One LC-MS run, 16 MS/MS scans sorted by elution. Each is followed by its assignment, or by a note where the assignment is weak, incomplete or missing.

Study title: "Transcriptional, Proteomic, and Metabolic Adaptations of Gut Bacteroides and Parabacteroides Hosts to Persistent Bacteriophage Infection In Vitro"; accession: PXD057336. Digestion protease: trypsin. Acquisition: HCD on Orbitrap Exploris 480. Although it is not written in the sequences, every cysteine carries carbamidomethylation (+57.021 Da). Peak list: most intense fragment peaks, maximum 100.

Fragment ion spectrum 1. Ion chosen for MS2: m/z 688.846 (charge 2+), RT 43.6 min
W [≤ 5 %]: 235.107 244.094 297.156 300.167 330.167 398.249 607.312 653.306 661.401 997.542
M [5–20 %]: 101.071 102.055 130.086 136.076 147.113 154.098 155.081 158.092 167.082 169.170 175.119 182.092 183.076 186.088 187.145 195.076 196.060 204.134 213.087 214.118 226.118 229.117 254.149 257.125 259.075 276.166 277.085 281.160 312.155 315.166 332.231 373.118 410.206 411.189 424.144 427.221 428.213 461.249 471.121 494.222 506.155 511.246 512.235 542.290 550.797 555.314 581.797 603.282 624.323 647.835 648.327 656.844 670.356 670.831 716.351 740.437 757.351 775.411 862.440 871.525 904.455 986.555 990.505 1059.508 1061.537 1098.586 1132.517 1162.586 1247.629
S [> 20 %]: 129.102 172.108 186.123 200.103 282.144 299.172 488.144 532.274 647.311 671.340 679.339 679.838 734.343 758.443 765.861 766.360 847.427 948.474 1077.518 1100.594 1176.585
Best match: EM(ox)NDLPESLKGK (confidence 90%)
Matched intensity: 33%
Order not shown by the fragments: P6-L9
Fragment ions:
a1: 102.055
y1-H2O: 129.102
y1-NH3: 130.086
y1: 147.113
y2-H2O: 186.123
y2: 204.134
b2-CH4SO: 213.087
b2-H2O: 259.075
b2: 277.085
ESL-H2O internal: 312.155
ESL internal: 330.167
y3: 332.231
b3-H2O: 373.118
LPES internal: 427.221
b4-H2O: 488.144
b4: 506.155
y10-NH3++: 542.290
y10++: 550.797
PESLK internal: 555.314
y11++: 624.323
precursor-CH4SO++: 656.844
precursor-H2O++: 679.838
y7-H2O: 740.437
y7: 758.443
y8: 871.525
y9: 986.555
y10: 1100.594
y11: 1247.629
Further peaks fit a co-eluting peptide: QAVETLSDANATR, 2+, precursor 688.34. Ions: y1 175.119, b2 200.103, y2 276.166, b3 299.172, b4 428.213, y4 461.249, y6 647.311, y7 734.343, y8 847.427, y9 948.474, y10 1077.518, y11 1176.585

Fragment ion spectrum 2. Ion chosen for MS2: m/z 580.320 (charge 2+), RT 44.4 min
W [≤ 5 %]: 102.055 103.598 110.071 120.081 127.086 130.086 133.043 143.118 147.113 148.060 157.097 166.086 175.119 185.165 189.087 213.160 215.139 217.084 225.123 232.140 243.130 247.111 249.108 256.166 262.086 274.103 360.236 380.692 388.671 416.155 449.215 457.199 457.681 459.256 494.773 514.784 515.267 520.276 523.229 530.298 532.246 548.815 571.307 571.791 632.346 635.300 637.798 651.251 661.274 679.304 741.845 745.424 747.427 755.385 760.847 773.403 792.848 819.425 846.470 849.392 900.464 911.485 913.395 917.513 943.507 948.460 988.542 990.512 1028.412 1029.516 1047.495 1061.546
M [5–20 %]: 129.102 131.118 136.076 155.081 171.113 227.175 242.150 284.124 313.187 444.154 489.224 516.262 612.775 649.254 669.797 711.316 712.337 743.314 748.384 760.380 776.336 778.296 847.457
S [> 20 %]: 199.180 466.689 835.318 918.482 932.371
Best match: IQAVIDQASSK (confidence 90%)
Matched intensity: 16%
Order not shown by the fragments: I1-Q2, Q7-S10
Fragment ions:
y1-H2O: 129.102
y1-NH3: 130.086
y1: 147.113
b2-NH3: 225.123
b2: 242.150
b3: 313.187
y10-NH3++: 515.267
y5: 520.276
y6: 635.300
y7: 748.384
y8: 847.457
y9: 918.482
y10-NH3: 1029.516
Further peaks fit a co-eluting peptide: ILPGECPCGR, 2+, precursor 579.77. Ions: y1 175.119, b2 227.175, y2 232.140, y4 489.224, y5 649.254, y6 778.296, y7 835.318, y8 932.371

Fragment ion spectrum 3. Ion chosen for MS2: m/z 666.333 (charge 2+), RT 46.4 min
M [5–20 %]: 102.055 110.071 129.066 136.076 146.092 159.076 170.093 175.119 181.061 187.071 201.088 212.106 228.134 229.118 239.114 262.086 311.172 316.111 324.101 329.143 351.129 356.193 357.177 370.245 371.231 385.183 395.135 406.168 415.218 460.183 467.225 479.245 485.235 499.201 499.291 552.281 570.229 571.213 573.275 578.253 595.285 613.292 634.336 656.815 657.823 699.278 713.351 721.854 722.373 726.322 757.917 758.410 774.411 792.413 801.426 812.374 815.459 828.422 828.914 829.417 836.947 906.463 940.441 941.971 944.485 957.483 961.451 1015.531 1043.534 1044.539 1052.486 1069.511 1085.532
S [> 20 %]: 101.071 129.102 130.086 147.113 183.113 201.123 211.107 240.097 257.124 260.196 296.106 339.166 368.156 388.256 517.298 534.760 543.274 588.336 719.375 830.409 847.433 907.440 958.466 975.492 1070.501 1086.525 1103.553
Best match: EVQQQMAEQLK (confidence 99%)
Matched intensity: 67%
Order not shown by the fragments: E1-V2
Fragment ions:
imm(Q): 101.071
a1: 102.055
y1-H2O: 129.102
y1-NH3: 130.086
y1: 147.113
AE internal: 201.088
a2: 201.123
b2-H2O: 211.107
VQ internal: 228.134
b2: 229.118
QQ internal: 257.124
y2: 260.196
AEQ internal: 329.143
b3-H2O: 339.166
VQQ internal: 356.193
b3: 357.177
y3-H2O: 370.245
y3-NH3: 371.231
QQQ internal: 385.183
y3: 388.256
y7-H2O++: 415.218
QMAE internal: 460.183
b4-H2O: 467.225
y8-H2O++: 479.245
b4: 485.235
y4-H2O: 499.291
y4: 517.298
y9-H2O++: 543.274
y9++: 552.281
y5: 588.336
b5-H2O: 595.285
b5: 613.292
precursor-NH3++: 657.823
y6: 719.375
b6-H2O: 726.322
y7-H2O: 829.417
y7-NH3: 830.409
y7: 847.433
y8-H2O: 957.483
y8-NH3: 958.466
y8: 975.492
y9-H2O: 1085.532
y9-NH3: 1086.525
y9: 1103.553

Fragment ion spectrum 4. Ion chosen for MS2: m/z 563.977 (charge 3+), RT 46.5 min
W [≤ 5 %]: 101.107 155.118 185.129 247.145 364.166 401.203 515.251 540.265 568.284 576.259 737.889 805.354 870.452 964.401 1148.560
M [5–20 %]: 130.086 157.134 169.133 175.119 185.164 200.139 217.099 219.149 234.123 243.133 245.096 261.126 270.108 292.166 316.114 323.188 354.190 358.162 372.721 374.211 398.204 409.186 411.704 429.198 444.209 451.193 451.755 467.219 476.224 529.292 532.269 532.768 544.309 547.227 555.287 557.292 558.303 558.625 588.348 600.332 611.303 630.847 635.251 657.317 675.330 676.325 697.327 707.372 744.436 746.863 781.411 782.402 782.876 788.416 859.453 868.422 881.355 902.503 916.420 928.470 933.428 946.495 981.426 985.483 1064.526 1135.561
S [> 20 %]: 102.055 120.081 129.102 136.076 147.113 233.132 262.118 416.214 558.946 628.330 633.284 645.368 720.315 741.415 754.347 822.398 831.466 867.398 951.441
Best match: KSDVTGSIASVGGDKLR (confidence 99%)
Matched intensity: 14%
Order not shown by the fragments: D3-V4, T5-S7, G13-L16
Fragment ions:
a1: 101.107
y1: 175.119
y3-NH3++: 200.139
y6++: 323.188
y7++: 372.721
y9++: 451.755
precursor-NH3+++: 558.303
y5: 588.348
y13++: 630.847
y6: 645.368
b7-H2O: 657.317
b7: 675.330
y15++: 737.889
y7: 744.436
y16++: 781.411
b8: 788.416
y8: 831.466
b9: 859.453
y9: 902.503
b10-H2O: 928.470
Further peaks fit a co-eluting peptide: KAEDIALEDYKPGDK, 3+, precursor 564.62. Ions: y1 147.113, y4 416.214, b4 444.209, y5 544.309, b5 557.292, b6 628.330, y6 707.372, b7 741.415, y7 822.398, b8 870.452, y8 951.441, b9 985.483, y9 1064.526, y10 1135.561

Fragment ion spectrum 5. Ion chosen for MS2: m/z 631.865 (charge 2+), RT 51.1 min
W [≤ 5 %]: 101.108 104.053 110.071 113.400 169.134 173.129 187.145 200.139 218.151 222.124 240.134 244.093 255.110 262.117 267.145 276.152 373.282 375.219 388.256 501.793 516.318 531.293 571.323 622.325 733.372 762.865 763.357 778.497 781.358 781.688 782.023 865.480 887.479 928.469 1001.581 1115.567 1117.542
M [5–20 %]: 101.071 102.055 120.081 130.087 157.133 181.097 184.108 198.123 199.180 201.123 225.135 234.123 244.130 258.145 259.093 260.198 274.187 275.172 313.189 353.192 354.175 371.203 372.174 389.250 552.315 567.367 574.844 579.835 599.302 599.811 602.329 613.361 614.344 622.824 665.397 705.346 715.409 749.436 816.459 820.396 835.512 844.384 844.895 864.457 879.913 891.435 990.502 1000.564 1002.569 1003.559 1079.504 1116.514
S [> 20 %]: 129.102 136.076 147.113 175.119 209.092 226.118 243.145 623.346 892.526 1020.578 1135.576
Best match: NKQGGLIYTLR (confidence 99%)
Matched intensity: 43%
Order not shown by the fragments: G5-L6, T9-L10
Fragment ions:
imm(Q): 101.071
imm(K): 101.108
imm(Y): 136.076
y1: 175.119
b2-H2O: 225.135
b2-NH3: 226.118
b5-H2O++: 234.123
b2: 243.145
b3-H2O: 353.192
b3-NH3: 354.175
b3: 371.203
y3: 389.250
y9-H2O++: 501.793
y4: 552.315
y10++: 574.844
precursor-NH3++: 623.346
y5: 665.397
y7: 835.512
y8: 892.526
y9-H2O: 1002.569
y9-NH3: 1003.559
y9: 1020.578
Further peaks fit a co-eluting peptide: KDGFTLAQEVR, 2+, precursor 632.34. Ions: b2 244.130, y2 274.187, y5 602.329, y6 715.409, y7 816.459, y10 1135.576

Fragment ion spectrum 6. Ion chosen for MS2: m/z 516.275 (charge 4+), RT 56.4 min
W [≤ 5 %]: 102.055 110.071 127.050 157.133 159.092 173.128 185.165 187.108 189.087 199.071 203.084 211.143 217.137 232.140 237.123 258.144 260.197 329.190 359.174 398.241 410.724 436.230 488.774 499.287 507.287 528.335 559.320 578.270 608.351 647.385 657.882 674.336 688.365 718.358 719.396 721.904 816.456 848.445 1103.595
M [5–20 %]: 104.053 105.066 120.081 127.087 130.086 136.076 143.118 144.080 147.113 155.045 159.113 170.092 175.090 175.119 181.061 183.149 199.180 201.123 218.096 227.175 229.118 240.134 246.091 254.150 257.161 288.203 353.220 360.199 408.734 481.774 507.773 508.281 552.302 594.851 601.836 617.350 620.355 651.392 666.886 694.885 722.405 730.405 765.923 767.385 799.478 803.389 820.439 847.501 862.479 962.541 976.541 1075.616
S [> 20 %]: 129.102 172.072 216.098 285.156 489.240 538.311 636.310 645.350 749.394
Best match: AMESLAAVSVAEEKKEELK (confidence 90%)
Matched intensity: 13%
Order not shown by the fragments: A1-M2, E3-L5, A11-E17
Fragment ions:
imm(E): 102.055
imm(M): 104.053
y1-H2O: 129.102
y1-NH3: 130.086
y1: 147.113
a2: 175.090
b2: 203.084
y2: 260.197
y8-H2O++: 507.773
y9++: 552.302
y10++: 601.836
y11++: 645.350
y12++: 694.885
y13++: 730.405
y14++: 765.923
y9: 1103.595
Further peaks fit a co-eluting peptide: GNILFEQGR, 2+, precursor 517.27. Ions: b2 172.072, y1 175.119, y2 232.140, b3 285.156, y3 360.199, b4 398.241, y4 489.240, y5 636.310, y6 749.394, y7 862.479

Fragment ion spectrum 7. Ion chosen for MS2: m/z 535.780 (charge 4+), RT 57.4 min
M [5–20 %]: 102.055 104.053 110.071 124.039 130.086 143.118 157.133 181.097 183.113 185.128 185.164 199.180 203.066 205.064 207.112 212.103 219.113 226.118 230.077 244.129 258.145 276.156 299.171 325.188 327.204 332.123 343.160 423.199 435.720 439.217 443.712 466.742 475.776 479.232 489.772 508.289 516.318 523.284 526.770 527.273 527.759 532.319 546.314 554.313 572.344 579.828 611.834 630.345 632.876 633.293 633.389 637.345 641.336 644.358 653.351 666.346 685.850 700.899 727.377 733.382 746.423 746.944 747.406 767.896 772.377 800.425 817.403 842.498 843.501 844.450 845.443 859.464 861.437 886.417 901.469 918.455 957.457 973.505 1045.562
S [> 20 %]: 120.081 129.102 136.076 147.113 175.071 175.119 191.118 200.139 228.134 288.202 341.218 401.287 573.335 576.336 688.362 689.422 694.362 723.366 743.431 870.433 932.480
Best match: DKTKVPTAHIMTEDGDLIR (confidence 99%)
Matched intensity: 19%
Order not shown by the fragments: D1-K2, T3-V5, P6-H9
Fragment ions:
imm(E): 102.055
imm(M): 104.053
imm(H): 110.071
y1: 175.119
b2-H2O: 226.118
b4-H2O++: 228.134
b2: 244.129
y2: 288.202
y3: 401.287
b9++: 489.772
y4: 516.318
b10++: 546.314
b5: 572.344
y5: 573.335
b11++: 611.834
b12-H2O++: 653.351
y6: 688.362
y7: 817.403
y8: 918.455
Further peaks fit a co-eluting peptide: AFNDLIAQDSRVEK, 3+, precursor 535.95. Ions: y1 147.113, b2 219.113, y2 276.156, y6 733.382, y7 861.437, y8 932.480, y9 1045.562

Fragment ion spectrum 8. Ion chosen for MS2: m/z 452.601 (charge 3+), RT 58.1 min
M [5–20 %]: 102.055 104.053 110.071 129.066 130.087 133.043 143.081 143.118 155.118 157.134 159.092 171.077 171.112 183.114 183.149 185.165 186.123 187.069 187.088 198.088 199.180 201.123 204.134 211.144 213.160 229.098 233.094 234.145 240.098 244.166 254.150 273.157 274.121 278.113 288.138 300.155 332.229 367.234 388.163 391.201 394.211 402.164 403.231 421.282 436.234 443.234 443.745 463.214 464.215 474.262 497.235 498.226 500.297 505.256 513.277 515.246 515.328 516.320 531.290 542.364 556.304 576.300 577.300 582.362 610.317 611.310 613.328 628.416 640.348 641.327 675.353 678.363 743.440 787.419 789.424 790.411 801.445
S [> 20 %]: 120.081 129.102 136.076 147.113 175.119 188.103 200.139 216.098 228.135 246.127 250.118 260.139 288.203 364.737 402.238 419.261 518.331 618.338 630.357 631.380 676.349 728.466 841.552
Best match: NTEGILPLVSGKK (confidence 99%)
Matched intensity: 32%
Order not shown by the fragments: N1-T2, E3-G4, P7-L8, G11-K12
Fragment ions:
imm(E): 102.055
y1-H2O: 129.102
y1-NH3: 130.087
y1: 147.113
a2: 188.103
b2-H2O: 198.088
b2: 216.098
SGK internal: 273.157
EGI internal: 300.155
y3: 332.229
y7++: 364.737
b4: 402.164
y4-NH3: 402.238
y4: 419.261
y8++: 421.282
b5-H2O: 497.235
b5: 515.246
y5: 518.331
PLVSGK internal: 582.362
b6-H2O: 610.317
y7: 728.466
y8: 841.552

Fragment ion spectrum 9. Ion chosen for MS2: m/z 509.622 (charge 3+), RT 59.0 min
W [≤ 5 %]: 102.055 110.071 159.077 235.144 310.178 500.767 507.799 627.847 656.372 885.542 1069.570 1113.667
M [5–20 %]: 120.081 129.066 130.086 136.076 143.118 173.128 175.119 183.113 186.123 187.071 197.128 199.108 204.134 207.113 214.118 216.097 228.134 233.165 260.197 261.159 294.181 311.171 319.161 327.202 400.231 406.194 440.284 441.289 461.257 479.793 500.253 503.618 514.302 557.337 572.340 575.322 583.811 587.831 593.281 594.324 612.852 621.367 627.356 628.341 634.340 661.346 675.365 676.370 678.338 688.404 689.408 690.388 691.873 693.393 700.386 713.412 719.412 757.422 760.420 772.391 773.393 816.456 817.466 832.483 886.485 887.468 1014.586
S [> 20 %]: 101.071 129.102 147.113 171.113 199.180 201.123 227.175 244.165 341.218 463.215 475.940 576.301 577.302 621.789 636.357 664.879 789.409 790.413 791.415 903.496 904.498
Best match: TPSQVENIRLELK (confidence 90%)
Matched intensity: 19%
Order not shown by the fragments: N7-E11
Fragment ions:
imm(Q): 101.071
imm(E): 102.055
y1-H2O: 129.102
y1-NH3: 130.086
y1: 147.113
a2: 171.113
b2: 199.108
y2: 260.197
y12+++: 475.940
precursor-H2O+++: 503.618
y8++: 507.799
y9++: 557.337
y10-NH3++: 612.852
y10++: 621.367
b11++: 634.340
y11-NH3++: 656.372
y11++: 664.879
y12++: 713.412
y7: 885.542
y8: 1014.586
y9: 1113.667
Further peaks fit a co-eluting peptide: IINVLGSDGK, 2+, precursor 508.29. Ions: y2 204.134, b2 227.175, y3 319.161, b3 341.218, y4 406.194, b4 440.284, y5 463.215, y6 576.301, y7 675.365, y8 789.409

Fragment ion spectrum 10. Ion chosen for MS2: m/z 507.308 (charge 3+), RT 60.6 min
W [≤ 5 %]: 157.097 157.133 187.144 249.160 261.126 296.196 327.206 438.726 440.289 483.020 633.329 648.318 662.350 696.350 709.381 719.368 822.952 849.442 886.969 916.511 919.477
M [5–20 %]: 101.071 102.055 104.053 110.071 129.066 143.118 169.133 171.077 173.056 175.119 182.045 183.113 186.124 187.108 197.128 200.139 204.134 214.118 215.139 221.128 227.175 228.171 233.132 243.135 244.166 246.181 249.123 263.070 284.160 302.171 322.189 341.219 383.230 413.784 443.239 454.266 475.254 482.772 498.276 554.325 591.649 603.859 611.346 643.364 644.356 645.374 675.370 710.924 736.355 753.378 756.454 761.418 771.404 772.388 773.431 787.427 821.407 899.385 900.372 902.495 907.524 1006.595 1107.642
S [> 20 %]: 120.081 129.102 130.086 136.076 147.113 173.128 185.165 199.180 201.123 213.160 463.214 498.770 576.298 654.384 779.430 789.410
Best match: VITVTVKPTTSFVK (confidence 99%)
Matched intensity: 40%
Order not shown by the fragments: P8-S11
Fragment ions:
imm(F): 120.081
y1-H2O: 129.102
y1-NH3: 130.086
y1: 147.113
a2: 185.165
y3++: 197.128
b2: 213.160
y2-H2O: 228.171
y2: 246.181
TVT-H2O internal: 284.160
b3-H2O: 296.196
TVT internal: 302.171
y8++: 454.266
y10++: 554.325
y11++: 603.859
y12-H2O++: 645.374
y12++: 654.384
y13++: 710.924
y7-H2O: 761.418
y7: 779.430
y8: 907.524
y9: 1006.595
y10: 1107.642
Further peaks fit a co-eluting peptide: IINVLGSDGK, 2+, precursor 508.29. Ions: y2 204.134, b2 227.175, b3 341.219, b4 440.289, y5 463.214, y6 576.298, y7 675.370, y8 789.410, y9 902.495

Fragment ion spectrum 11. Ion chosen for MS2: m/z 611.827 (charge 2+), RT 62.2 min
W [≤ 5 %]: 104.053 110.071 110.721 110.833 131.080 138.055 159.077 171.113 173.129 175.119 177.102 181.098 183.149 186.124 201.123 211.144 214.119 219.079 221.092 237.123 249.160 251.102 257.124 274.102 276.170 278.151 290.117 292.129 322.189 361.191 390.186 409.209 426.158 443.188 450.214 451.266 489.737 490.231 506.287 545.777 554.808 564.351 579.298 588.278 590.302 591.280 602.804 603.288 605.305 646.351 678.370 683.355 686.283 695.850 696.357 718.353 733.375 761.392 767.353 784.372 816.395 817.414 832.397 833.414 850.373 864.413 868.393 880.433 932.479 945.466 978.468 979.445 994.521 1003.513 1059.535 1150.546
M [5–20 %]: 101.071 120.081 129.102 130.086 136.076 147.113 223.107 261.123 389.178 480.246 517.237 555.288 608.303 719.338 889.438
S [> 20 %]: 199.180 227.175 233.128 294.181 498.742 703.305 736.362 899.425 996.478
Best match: ILPYQQADFK (confidence 99%)
Matched intensity: 79%
Order not shown by the fragments: none
Fragment ions:
imm(Q): 101.071
imm(F): 120.081
y1-H2O: 129.102
y1-NH3: 130.086
imm(Y): 136.076
y1: 147.113
LP-CO internal: 183.149
a2: 199.180
LP internal: 211.144
b2: 227.175
PY-CO internal: 233.128
QQ internal: 257.124
PY internal: 261.123
y2-H2O: 276.170
YQ internal: 292.129
y2: 294.181
y3: 409.209
QQAD internal: 443.188
y7++: 450.214
y4: 480.246
y8-H2O++: 489.737
y8-NH3++: 490.231
y8++: 498.742
PYQQ internal: 517.237
y9++: 555.288
PYQQA internal: 588.278
y5-NH3: 591.280
y5: 608.303
PYQQAD internal: 703.305
y6-H2O: 718.353
y6-NH3: 719.338
y6: 736.362
y7: 899.425
y8-H2O: 978.468
y8-NH3: 979.445
y8: 996.478

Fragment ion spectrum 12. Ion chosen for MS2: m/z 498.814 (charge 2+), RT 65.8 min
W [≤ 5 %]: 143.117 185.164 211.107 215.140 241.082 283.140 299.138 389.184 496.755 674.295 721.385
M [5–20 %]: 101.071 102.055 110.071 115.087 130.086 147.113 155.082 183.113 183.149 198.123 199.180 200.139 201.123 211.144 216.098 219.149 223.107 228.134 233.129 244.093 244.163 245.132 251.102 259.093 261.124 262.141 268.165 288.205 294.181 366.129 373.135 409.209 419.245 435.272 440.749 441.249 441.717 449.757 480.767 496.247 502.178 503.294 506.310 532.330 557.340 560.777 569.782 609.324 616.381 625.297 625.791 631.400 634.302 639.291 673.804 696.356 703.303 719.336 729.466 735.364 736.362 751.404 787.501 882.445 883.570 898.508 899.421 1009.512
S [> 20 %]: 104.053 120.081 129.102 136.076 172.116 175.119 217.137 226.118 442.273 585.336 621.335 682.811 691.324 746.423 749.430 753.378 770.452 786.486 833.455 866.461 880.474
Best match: LPGLITVQR (confidence 90%)
Matched intensity: 11%
Order not shown by the fragments: T6-Q8
Fragment ions:
imm(Q): 101.071
y1: 175.119
a2: 183.149
b2: 211.144
b3: 268.165
y8++: 442.273
y4: 503.294
y5: 616.381
y6: 729.466
y7: 786.486
Further peaks fit a co-eluting peptide: INEEEMKDAFLR, 3+, precursor 498.91. Ions: b2 228.134, y2 288.205, y3 435.272, y4 506.310, y5 621.335, y6 749.430, y7 880.474, y8 1009.512

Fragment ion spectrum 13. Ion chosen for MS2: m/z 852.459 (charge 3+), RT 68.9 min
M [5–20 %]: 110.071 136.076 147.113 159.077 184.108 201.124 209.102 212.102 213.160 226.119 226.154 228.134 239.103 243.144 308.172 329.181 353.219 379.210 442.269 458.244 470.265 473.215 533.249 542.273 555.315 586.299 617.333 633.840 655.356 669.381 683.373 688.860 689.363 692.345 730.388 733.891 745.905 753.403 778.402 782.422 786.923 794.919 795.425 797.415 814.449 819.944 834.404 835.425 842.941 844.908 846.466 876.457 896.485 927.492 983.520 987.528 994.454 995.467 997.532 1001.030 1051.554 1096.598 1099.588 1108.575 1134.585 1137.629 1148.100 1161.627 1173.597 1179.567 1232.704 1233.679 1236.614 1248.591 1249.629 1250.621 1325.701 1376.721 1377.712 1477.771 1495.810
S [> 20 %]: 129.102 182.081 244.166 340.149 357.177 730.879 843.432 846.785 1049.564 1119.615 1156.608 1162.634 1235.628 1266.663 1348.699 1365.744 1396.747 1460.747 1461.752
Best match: NPQGGIVKQEASIHISNLNPVDPK (confidence 45%) / NPQGGIVKQEASIHLSNLNPVDPK (confidence 45%)
Fragment ions, assuming the first:
imm(H): 110.071
y1-H2O: 129.102
y1: 147.113
a2: 184.108
b2: 212.102
y2-H2O: 226.154
GGI internal: 228.134
y2: 244.166
y5: 555.315
y11++: 617.333
b14++: 730.388
b15++: 786.923
y23+++: 814.449
precursor-NH3+++: 846.785
y8: 896.485
y9: 983.520
b19++: 1001.030
b20++: 1049.564
b10: 1051.554
y10: 1096.598
b22-NH3++: 1148.100
b22++: 1156.608

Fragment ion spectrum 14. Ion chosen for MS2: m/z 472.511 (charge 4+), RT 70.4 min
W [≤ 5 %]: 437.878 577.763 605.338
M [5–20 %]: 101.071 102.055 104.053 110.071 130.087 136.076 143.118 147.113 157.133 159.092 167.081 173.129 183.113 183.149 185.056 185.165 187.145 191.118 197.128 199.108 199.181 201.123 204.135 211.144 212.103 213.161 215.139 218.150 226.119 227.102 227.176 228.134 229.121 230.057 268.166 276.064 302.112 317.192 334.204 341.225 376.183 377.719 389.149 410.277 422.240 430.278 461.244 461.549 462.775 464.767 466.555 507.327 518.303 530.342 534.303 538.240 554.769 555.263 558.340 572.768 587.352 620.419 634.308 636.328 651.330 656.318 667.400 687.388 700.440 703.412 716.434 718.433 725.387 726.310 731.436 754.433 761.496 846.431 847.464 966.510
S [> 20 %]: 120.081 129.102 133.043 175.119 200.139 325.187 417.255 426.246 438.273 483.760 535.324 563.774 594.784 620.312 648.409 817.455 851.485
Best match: IPNLPIICDPSHIGGKR (confidence 95%)
Matched intensity: 57%
Order not shown by the fragments: I1-P2, G14-K16
Fragment ions:
imm(H): 110.071
imm(C(cam)): 133.043
y1: 175.119
a2: 183.149
II-CO internal: 199.181
NL-CO internal: 200.139
b2: 211.144
PN internal: 212.103
II internal: 227.176
NL internal: 228.134
CD internal: 276.064
b3: 325.187
y6++: 334.204
y10+++: 376.183
y7++: 377.719
ICD internal: 389.149
a4: 410.277
y4: 417.255
PNLP internal: 422.240
y8++: 426.246
b4: 438.273
y9++: 483.760
a5: 507.327
b5-NH3: 518.303
y5: 530.342
b5: 535.324
y10-H2O++: 554.769
y10-NH3++: 555.263
y10++: 563.774
y11++: 620.312
b6: 648.409
y6: 667.400
y13++: 725.387
y7: 754.433
b7: 761.496
y8: 851.485
y9: 966.510

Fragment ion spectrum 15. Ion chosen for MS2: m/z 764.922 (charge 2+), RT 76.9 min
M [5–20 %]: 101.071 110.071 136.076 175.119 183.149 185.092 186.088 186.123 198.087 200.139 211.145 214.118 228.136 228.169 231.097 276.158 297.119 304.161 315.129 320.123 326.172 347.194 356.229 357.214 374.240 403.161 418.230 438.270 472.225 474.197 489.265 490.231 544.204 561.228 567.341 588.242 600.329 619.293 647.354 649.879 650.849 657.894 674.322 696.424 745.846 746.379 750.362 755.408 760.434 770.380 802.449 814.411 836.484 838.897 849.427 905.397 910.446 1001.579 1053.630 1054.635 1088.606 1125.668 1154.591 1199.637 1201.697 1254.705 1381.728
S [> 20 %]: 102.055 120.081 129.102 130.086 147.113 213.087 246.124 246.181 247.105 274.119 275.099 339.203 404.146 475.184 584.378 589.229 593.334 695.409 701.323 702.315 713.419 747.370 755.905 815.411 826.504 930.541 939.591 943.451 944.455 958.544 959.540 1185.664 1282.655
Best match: ETLPSAGIISYLHK (confidence 99%)
Matched intensity: 19%
Order not shown by the fragments: E1-T2, G7-I8, S10-H13
Fragment ions:
a1: 102.055
imm(H): 110.071
y1-H2O: 129.102
y1-NH3: 130.086
imm(Y): 136.076
y1: 147.113
b2-H2O: 213.087
b2: 231.097
b3-H2O: 326.172
y11++: 593.334
y5: 647.354
y12++: 649.879
y6: 760.434
y8: 930.541
y9: 1001.579
y10: 1088.606
y11: 1185.664

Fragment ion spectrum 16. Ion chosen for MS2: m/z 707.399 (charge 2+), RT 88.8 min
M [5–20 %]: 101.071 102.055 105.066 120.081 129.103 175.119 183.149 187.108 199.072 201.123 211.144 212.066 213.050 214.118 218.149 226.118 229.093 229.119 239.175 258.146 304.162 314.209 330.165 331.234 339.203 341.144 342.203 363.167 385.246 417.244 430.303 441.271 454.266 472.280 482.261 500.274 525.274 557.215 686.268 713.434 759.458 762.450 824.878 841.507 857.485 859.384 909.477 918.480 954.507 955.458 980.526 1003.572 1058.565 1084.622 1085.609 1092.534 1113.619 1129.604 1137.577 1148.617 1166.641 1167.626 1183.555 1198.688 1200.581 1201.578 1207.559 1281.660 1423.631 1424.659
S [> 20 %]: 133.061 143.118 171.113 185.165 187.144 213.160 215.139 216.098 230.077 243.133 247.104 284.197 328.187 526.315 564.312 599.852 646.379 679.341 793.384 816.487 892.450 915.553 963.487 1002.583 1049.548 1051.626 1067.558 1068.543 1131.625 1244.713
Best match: SQFPLQTLINPR (confidence 90%)
Matched intensity: 13%
Order not shown by the fragments: S1-Q2, P4-Q6, T7-P11
Fragment ions:
imm(Q): 101.071
imm(F): 120.081
y1: 175.119
b2-NH3: 199.072
b2: 216.098
b3: 363.167
y9++: 526.315
y10++: 599.852
y6: 713.434
y9: 1051.626
y10: 1198.688
Further peaks fit a co-eluting peptide: TIVASPQDTDEAVNDFLER, 3+, precursor 707.34. Ions: b2 215.139, y2 304.162, b3 314.209, b4 385.246, y3 417.244, b5 472.280, y4 564.312, y5 679.341, y6 793.384, y7 892.450, y8 963.487, y9 1092.534, y10 1207.559, y12 1423.631